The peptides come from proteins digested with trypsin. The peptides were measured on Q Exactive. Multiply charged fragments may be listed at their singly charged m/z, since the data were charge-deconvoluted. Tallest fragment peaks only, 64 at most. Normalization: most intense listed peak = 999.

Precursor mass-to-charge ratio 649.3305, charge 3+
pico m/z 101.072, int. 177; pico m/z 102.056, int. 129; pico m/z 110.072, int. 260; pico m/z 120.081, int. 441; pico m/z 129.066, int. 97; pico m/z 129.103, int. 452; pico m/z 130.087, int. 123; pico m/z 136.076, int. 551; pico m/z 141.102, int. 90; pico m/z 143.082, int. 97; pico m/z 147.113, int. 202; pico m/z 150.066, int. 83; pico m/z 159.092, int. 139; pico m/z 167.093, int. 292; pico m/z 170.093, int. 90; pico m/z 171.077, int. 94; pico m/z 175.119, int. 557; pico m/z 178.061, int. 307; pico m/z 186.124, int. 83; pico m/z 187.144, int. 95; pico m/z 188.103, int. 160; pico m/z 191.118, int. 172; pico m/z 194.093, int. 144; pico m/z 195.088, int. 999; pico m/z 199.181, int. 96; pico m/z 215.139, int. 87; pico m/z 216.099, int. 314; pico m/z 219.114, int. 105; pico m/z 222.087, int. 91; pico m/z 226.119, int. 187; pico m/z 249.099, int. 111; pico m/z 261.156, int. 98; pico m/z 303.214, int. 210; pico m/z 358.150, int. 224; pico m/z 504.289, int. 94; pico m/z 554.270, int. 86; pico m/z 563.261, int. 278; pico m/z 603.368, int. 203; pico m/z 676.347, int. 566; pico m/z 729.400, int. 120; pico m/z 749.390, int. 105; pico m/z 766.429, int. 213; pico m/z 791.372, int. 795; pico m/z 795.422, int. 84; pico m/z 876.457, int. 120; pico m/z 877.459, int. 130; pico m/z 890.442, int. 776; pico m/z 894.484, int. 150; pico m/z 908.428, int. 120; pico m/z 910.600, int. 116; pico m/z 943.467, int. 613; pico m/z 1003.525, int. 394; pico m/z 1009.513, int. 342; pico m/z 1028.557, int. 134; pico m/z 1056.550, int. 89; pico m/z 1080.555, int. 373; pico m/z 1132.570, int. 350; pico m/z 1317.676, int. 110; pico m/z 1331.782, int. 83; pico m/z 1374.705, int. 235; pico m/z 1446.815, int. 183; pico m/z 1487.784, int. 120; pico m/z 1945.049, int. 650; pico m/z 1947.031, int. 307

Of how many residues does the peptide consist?
Residues: 16.

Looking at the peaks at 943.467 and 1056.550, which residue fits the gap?
The step is 113.083; leucine or isoleucine (L/I) has residue mass 113.084 and matches it.

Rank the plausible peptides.
GHYTIGK[+57.0215]EIVDLC[+57.0215]LDR
Reliability: strong

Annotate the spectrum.
- 195.088: b2+
- 791.372: y6+
- 890.442: y7+
- 943.467: b8+
- 676.347: y5+
- 175.119: y1+
- 136.076: Imm-Y
- 1003.525: y8+
- 1132.570: y9+
- 167.093: a2+
- 563.261: y4+
- 110.072: Imm-H
- 1374.705: y11+
- 358.150: b3+
- 1028.557: a9+
- 102.056: Imm-E
- 876.457: y14++
- 1487.784: y12+
- 1317.676: y10+
- 187.144: int. TI-CO
- 1056.550: b9+
- 215.139: int. TI
- 554.270: b5-H2O+